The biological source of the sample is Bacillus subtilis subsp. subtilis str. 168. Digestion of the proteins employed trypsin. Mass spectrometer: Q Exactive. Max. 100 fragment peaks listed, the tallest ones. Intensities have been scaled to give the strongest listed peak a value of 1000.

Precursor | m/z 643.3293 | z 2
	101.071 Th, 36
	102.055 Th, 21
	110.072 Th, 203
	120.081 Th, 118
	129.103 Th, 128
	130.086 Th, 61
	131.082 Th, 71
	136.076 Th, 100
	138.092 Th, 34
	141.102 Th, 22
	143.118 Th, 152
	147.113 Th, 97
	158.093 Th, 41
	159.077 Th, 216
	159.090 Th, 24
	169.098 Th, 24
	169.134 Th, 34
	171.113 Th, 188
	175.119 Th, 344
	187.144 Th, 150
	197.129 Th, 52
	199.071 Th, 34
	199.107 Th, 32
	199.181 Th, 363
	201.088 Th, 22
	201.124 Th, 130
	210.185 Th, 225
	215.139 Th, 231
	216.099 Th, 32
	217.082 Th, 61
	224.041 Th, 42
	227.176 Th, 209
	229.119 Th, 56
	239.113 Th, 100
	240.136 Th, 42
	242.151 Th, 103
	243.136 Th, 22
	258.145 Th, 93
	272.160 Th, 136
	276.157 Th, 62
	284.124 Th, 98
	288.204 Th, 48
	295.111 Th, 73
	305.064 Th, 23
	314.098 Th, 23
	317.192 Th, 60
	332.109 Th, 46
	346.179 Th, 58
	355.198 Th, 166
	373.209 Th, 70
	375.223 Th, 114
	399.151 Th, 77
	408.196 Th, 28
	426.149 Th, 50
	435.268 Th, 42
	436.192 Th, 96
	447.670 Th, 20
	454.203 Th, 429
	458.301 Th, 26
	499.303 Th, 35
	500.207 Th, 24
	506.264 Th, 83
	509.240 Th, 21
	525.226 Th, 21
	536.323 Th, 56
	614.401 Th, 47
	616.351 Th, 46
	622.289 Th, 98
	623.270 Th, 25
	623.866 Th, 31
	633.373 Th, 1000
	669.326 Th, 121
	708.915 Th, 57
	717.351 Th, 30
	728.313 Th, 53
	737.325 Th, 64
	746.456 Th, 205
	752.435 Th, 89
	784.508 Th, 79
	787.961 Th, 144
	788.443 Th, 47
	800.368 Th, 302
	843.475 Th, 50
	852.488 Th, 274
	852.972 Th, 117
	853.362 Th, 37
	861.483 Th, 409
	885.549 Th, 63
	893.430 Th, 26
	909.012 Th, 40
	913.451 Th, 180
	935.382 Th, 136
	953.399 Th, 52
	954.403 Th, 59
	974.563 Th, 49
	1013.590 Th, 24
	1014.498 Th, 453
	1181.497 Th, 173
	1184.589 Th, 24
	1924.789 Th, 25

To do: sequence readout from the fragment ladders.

From precursor m/z 643.3293 and charge 2+, the neutral mass comes to 1284.644 Da.

y ladder as read from the C-terminus, with water plus a proton (19.018) as the base:
y1 147.113: +128.095 = K
y2 276.157: +129.044 = E
y3 375.223: +99.066 = V
y4 506.264: +131.041 = M
y5 669.326: +163.062 = Y
y6 800.368: +131.042 = M
y7 913.451: +113.083 = L/I
y8 1014.498: +101.047 = T
What is left from the last y ion to MH+: 271.15 = a gap, not read here

b series read N-terminus first; origin at a proton (1.007):
b2 159.077: +158.070 = a gap consistent with A + S, or G + T
b3 272.160: +113.083 = L/I
b4 373.209: +101.049 = T

What the steps support is {158.070}LTLMYMVEK; they leave the rest open. Each L may be isoleucine.

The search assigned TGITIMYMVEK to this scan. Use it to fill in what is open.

158.070 = TG (calculated 158.069)
The peptide's calculated mass is 1284.646 Da.

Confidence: very strong, 99%
Fragment annotation: 1014.498 = y8, 800.368 = y6, 159.077 = b2, 913.451 = y7, 355.198 = b4-H2O, 272.160 = b3, 129.103 = y1-H2O, 669.326 = y5, 375.223 = y3, 136.076 = imm(Y), 147.113 = y1, 258.145 = y2-H2O, 506.264 = y4, 131.082 = a2, 373.209 = b4, 276.157 = y2, 130.086 = y1-NH3, 346.179 = internal TIM, 426.149 = internal MYM, 408.196 = internal IMY, 893.430 = b8-H2O, 102.055 = imm(E), 509.240 = internal TIMY